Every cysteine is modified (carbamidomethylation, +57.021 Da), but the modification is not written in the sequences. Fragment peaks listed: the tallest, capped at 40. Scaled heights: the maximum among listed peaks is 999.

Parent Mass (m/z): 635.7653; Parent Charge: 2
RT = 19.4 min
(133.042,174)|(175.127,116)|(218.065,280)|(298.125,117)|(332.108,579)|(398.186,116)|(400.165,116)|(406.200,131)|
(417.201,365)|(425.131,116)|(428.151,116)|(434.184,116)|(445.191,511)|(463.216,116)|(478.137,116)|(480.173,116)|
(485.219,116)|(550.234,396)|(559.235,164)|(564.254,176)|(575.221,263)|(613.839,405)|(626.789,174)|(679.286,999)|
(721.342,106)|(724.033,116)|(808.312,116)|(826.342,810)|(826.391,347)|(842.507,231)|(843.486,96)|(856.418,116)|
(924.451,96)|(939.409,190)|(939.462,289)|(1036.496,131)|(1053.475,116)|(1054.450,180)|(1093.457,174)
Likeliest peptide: CGNLFESCQR
Probability: 99%
PTMs: only the fixed ones
Chemical formula: C50H79N17O18S2
Cleavages seen: 6 of 9
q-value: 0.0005
Protein's organism: Opisthorchis viverrini
Residues whose order the peaks leave open: C1-G2, C8-R10
Fragment annotation:
a1 133.04
b3 332.11
b4 445.19
y3 463.22
y4 550.23
b5-NH3 575.22
y5 679.29
y6 826.34
y8 1053.48
y9-NH3 1093.46

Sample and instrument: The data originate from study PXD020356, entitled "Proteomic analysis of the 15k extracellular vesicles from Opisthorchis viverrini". Species sampled: Opisthorchis viverrini. Sample conditions: material: extracellular vesicles pelleting at 15,000 g (microvesicles); extract: EV cargo (luminal) proteins. The enzyme used for digestion was trypsin. What were the spectra measured on? TripleTOF 6600.